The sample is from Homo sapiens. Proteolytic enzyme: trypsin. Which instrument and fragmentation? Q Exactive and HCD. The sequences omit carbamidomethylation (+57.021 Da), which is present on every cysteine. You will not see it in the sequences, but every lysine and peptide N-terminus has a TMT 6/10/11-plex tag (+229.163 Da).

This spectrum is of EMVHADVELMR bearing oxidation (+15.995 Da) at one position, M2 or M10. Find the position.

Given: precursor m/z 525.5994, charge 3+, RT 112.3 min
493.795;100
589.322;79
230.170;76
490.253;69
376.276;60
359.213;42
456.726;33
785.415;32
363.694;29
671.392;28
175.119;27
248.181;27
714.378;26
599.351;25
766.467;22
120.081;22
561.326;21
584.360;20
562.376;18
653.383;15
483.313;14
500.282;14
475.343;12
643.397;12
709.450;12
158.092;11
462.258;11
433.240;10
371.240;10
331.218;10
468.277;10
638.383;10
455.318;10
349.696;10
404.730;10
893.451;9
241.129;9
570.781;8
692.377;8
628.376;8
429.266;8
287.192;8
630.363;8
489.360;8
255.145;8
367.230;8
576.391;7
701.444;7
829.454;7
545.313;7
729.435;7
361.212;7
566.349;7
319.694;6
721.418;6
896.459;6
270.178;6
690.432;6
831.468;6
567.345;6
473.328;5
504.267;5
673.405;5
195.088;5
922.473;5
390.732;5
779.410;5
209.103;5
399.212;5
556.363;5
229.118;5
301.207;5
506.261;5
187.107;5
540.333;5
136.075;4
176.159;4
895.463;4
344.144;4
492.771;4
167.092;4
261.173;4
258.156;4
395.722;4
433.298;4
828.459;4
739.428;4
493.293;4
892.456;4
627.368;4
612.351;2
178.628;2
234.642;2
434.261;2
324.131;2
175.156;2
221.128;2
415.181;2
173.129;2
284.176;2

The site of modification is M10; the peptide is EMVHADVELM[+15.9949]R. The site that agrees with b6 2+ at 456.726, b2 at 490.253 and b3 at 589.322 is M10 and not M2.

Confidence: very strong, 99%
Annotation: y1-NH3 at 158.092, y1 at 175.119, intact tag at 230.170, y2-CH4SO at 258.156, int(HAD) at 324.131, a1 at 331.218, int(DVE) at 344.144, b1 at 359.213, b4 2+ at 363.694, y3-CH4SO at 371.240, b5 2+ at 399.212, int(ADVE) at 415.181, b6 2+ at 456.726, a2 at 462.258, b2 at 490.253, y4-CH4SO at 500.282, p-CH4SO 3+ at 504.267, b7 2+ at 506.261, a3 at 561.326, b8 2+ at 570.781, b3 at 589.322, y5-CH4SO at 599.351, y6-CH4SO at 714.378, b5-H2O at 779.410, y7-CH4SO at 785.415, y8-CH4SO at 922.473